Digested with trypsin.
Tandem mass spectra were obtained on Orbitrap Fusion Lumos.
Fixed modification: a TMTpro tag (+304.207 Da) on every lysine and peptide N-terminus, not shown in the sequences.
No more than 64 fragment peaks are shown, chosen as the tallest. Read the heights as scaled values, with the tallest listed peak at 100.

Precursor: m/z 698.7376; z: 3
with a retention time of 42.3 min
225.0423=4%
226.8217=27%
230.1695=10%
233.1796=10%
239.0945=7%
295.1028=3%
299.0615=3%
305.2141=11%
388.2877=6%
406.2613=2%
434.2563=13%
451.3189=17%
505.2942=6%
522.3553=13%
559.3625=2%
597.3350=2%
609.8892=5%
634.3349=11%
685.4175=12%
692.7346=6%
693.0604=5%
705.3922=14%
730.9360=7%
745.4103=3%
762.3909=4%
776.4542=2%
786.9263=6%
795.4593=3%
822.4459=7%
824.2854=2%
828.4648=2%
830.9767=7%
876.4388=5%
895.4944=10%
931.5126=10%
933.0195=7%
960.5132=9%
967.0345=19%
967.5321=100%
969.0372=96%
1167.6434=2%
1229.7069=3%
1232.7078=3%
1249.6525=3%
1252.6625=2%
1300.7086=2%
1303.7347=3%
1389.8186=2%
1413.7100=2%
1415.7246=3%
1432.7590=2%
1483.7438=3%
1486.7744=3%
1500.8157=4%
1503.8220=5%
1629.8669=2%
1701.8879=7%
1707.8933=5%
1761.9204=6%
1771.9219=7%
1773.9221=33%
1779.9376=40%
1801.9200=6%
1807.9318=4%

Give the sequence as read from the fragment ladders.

Taking the precursor at m/z 698.7376 with its charge of 3+, we get a neutral mass of 2093.191 Da.

y series read C-terminus first; origin at water plus a proton (19.018):
y1 451.3189: +432.3011 = K(+304.21)
y2 522.3553: +71.0364 = A
y3 685.4175: +163.0622 = Y
y? 1389.8186: +704.4011 = an open gap
Going from the last y ion to the whole peptide (MH+): 704.38 = an open gap

Reading the b ions from the N-terminus, with a proton (1.007) as the start:
b1 434.2563: +433.2490 = E with the terminal +304.21
b2 505.2942: +71.0379 = A
b3 634.3349: +129.0407 = E
b? 762.3909: +128.0560 = possibly Q, or A + G (order not shown)
b? 876.4388: +114.0479 = N

From b 634.3349, y 1389.8186 and the neutral mass: 71.05 = A
From b 762.3909, y 1389.8186 and the neutral mass: 57.00 = G
From b 876.4388, y 685.4175 and the neutral mass: 533.35 = possibly K(+304.21) + T (order not shown)

Result: EAEAGN<533.35>YAK, incomplete where a mass is shown.

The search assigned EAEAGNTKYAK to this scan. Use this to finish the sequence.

TK[TMTpro] weighs 533.350, for the gap of 533.35.
The peptide's calculated mass is 2093.194 Da.

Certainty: near certain
Ions assigned: 305.2141 -> whole tag | 406.2613 -> a1 | 434.2563 -> b1 | 451.3189 -> y1 | 505.2942 -> b2 | 522.3553 -> y2 | 559.3625 -> y4^2 | 609.8892 -> y5^2 | 634.3349 -> b3 | 685.4175 -> y3 | 692.7346 -> p-H2O^3 | 693.0604 -> p-NH3^3 | 705.3922 -> b8^2 | 730.9360 -> y8^2 | 762.3909 -> b5 | 786.9263 -> b9^2 | 795.4593 -> y9^2 | 822.4459 -> b10^2 | 830.9767 -> y10^2 | 876.4388 -> b6 | 1389.8186 -> y7